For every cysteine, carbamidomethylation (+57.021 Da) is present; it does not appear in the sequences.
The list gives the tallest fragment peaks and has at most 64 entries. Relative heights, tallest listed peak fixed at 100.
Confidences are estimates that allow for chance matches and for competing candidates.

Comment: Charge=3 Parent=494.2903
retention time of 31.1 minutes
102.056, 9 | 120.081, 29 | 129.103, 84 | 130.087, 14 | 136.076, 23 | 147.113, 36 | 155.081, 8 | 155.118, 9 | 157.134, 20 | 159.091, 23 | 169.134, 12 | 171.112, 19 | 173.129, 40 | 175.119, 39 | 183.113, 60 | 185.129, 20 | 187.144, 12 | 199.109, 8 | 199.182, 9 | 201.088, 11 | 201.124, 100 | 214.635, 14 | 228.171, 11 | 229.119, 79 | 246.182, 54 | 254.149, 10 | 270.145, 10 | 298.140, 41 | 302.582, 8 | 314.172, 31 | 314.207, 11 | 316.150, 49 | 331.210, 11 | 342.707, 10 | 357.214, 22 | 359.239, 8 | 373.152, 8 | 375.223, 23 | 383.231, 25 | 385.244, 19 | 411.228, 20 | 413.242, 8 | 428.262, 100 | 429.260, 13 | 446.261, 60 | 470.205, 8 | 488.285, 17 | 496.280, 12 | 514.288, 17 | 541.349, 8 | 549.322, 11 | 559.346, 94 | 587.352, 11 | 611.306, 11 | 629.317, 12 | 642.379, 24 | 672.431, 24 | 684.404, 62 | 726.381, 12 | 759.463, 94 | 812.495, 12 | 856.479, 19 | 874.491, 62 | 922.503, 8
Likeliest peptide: KINSPEGLTIPGVR [probable]
Modified residues: none
Molecular formula: C65H113N19O20
Intensity explained: 13%
Bonds covered: 6 of 13
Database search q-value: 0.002
Ions assigned:
102.056  immonium E
175.119  y1
214.635  y4++
331.210  y3
428.262  y4
488.285  precursor-H2O+++
541.349  y5
726.381  b7
812.495  y8
922.503  b9-H2O

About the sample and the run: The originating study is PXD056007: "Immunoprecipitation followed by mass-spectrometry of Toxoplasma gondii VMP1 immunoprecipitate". The material is from Toxoplasma gondii RH. Sample conditions: strain: RH TIR1; material: tachyzoites grown in human foreskin fibroblasts; genotype: VMP1 auxin-inducible degron, HA-tagged; treatment: no auxin (IAA); time: 48 h post-infection; extract: anti-HA immunoprecipitate. The enzyme used for digestion was trypsin. The mass spectrometer used was Q Exactive HF, with HCD as the fragmentation method.